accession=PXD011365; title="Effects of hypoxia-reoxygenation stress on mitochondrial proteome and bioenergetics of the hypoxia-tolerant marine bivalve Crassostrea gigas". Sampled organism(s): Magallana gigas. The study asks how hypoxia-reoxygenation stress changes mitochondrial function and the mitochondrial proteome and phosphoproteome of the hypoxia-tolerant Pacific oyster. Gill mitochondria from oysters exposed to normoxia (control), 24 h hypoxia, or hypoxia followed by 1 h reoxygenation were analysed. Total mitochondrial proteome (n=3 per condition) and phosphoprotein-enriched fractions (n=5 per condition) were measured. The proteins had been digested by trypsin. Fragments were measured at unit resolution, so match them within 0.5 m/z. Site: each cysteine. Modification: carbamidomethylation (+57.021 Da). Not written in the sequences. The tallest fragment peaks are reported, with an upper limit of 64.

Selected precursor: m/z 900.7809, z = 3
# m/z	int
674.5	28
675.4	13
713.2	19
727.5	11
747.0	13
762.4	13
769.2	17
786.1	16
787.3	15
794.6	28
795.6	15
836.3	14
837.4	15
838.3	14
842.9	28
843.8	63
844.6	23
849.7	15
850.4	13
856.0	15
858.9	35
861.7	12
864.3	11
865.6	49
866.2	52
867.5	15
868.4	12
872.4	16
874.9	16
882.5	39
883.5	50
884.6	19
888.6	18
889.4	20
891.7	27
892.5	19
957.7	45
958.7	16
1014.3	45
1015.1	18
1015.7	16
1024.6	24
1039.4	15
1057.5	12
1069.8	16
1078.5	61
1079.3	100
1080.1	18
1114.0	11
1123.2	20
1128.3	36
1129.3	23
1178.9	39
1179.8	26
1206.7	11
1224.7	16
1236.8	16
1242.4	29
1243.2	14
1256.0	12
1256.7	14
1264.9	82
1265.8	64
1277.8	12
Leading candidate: TAGDTVELVVQYRPDEYNRFEAK
ID confidence: 99%
Could also be: -
Modifications: none
Mass error: +0.7 ppm
Explained intensity: 31%
Neutral mass: 2699.321 Da
Annotated peaks: 713.2 is y(11)++, 794.6 is y(12)++, 843.8 is y(21)+++, 858.9 is y(13)++, 957.7 is y(15)++, 1014.3 is y(16)++, 1078.5 is y(17)++, 1128.3 is y(18)++, 1178.9 is y(19)++, 1242.4 is b(21)++, 1264.9 is y(21)++, 1277.8 is b(22)++